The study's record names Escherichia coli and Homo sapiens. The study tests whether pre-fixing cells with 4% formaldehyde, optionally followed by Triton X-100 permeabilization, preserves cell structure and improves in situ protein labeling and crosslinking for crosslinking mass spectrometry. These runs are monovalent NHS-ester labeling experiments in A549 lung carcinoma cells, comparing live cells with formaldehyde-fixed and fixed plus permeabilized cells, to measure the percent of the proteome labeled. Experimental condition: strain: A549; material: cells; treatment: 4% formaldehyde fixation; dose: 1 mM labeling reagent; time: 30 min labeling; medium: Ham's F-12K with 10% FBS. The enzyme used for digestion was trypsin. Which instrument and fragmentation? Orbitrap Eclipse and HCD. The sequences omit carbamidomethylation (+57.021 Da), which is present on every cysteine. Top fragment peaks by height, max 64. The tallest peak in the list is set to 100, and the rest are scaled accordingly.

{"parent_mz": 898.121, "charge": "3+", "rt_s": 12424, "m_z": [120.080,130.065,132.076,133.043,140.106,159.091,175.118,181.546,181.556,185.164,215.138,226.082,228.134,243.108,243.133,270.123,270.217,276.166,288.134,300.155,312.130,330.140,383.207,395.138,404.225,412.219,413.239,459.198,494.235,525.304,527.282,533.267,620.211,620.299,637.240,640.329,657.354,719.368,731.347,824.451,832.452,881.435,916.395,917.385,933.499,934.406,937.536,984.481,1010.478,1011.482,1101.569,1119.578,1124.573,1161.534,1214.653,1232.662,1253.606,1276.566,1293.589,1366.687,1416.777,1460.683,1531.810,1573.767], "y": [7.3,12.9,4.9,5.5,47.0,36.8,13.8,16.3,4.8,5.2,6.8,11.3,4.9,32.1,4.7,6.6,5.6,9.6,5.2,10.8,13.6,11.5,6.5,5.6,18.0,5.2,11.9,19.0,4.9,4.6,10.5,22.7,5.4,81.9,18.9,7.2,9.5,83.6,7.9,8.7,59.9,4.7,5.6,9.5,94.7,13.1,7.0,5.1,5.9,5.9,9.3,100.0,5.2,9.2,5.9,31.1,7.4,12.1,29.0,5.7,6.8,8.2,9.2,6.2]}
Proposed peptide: NQSFCPTVNLDK(+56.03)LWTLVSEQTR (confidence 90%)
Modified residues: propionylation on K12 | Molecular formula: C118H186N32O38S | Theoretical neutral mass: 2691.3327 Da | Intensity explained: 80% | Backbone bonds with an ion: 16 of 21 | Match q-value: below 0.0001 | Protein match: Large ribosomal subunit protein uL15 (RPL27A, P46776) | Protein positions: 66-87 | Order taken from the database: N1-Q2, F4-C5, P6-V8, N9-L10
Explained peaks: {"immonium F": 120.080, "immonium C(cam)": 133.043, "immonium W": 159.091, "y1": 175.118, "internal TL": 215.138, "b2-17": 226.082, "internal NL": 228.134, "b2": 243.108, "internal WT-18": 270.123, "y2": 276.166, "internal WT": 288.134, "internal DK(+56.03)": 300.155, "b3-18": 312.130, "b3": 330.140, "internal SFC": 395.138, "y3": 404.225, "internal PTVN": 412.219, "internal LDK(+56.03)": 413.239, "b4-18": 459.198, "internal PTVNL": 525.304, "internal NLDK(+56.03)": 527.282, "y4": 533.267, "b5-17": 620.211, "y5": 620.299, "b5": 637.240, "internal PTVNLD": 640.329, "y6": 719.368, "y7": 832.452, "b8-18": 916.395, "b8-17": 917.385, "y8": 933.499, "b8": 934.406, "y9-18": 1101.569, "y9": 1119.578, "b10": 1161.534, "y10-18": 1214.653, "y10": 1232.662, "b11": 1276.566, "y11": 1416.777, "b12": 1460.683, "y12": 1531.810, "b13": 1573.767}